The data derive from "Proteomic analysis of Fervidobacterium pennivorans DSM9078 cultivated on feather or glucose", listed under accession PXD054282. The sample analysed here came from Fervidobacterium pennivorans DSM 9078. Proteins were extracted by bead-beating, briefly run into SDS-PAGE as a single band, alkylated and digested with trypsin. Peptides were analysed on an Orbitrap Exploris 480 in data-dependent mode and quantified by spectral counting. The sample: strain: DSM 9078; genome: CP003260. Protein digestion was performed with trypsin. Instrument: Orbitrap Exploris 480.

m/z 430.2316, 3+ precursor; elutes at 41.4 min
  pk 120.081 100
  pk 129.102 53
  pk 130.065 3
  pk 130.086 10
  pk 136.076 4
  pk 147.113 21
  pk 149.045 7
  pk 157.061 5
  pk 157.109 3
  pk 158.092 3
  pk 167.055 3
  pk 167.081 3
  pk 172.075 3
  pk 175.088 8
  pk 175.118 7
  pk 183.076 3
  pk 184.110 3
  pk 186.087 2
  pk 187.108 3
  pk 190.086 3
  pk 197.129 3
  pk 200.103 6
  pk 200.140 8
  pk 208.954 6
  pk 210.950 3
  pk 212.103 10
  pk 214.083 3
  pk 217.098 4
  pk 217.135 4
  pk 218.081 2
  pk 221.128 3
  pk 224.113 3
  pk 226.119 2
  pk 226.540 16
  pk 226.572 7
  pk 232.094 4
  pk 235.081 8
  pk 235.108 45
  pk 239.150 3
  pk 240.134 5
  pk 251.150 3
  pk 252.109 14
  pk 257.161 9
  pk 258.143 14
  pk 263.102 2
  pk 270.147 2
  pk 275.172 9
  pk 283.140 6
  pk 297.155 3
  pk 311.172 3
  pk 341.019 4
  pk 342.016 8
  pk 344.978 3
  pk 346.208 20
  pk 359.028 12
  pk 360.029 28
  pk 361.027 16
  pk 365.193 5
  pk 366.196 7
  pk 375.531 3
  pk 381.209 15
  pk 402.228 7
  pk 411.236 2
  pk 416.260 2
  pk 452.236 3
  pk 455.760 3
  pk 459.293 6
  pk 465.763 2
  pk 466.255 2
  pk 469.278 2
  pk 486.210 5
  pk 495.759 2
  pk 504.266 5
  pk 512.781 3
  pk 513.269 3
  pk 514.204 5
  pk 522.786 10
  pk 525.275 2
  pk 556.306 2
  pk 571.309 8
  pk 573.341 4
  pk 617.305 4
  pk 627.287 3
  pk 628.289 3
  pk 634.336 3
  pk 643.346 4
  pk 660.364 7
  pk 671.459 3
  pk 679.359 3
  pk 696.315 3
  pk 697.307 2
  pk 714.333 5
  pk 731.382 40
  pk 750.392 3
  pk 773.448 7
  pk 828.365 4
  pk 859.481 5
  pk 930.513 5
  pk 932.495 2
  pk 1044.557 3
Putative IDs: {"FPNAKPW(+31.99)QIR": 0.90}
Matched intensity: 30%; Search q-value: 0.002; Protein: Fervidolysin (fls, Q93LQ6); Position in protein: 426-435; Organism: Fervidobacterium pennivorans; Measured neutral mass: 1287.673 Da; Stretches of unproven order: Q8-I9
Ion assignments: immonium F 120.081; y1-18 157.109; y1-17 158.092; y1 175.118; a2 217.135; internal-PNA 283.140; y5(2+) 366.196; y9(3+) 381.209; internal-PNAK 411.236; y3 416.260; y7(2+) 465.763; y8(2+) 522.786; y9(2+) 571.309; y4-17 617.305; y4 634.336; y5 731.382; y6 859.481; y7 930.513; y8 1044.557